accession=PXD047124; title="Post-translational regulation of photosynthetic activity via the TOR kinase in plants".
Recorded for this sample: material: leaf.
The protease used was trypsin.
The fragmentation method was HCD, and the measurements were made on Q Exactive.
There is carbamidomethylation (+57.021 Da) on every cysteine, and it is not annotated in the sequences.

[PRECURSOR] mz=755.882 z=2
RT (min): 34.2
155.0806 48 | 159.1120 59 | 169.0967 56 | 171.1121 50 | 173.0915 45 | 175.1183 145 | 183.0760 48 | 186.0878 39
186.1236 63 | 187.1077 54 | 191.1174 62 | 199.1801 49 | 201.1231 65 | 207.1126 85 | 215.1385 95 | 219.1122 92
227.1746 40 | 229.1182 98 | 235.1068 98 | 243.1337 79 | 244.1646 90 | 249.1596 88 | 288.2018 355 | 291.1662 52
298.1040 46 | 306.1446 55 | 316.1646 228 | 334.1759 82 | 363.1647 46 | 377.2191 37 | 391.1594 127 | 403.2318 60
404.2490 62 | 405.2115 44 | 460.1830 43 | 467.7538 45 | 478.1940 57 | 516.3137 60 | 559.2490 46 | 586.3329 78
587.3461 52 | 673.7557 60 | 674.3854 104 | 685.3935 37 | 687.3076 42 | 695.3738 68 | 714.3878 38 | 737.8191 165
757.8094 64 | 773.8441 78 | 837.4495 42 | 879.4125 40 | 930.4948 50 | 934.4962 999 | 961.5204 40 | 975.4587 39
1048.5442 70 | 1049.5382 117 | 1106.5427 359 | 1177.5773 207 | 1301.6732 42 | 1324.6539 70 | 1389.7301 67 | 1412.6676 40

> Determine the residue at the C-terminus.
Arginine, R.

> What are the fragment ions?
175.1183  y(1)
288.2018  y(2)
403.2318  y(3)
516.3137  y(4)
587.3461  y(5)
674.3854  y(6)
837.4495  y(7)
934.4962  y(8)
467.7538  y(8)++
1049.5382  y(9)
235.1068  b(2)
306.1446  b(3)
207.1126  a(2)

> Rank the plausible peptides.
1. SFARDPYSAIDIR, very strong, 99%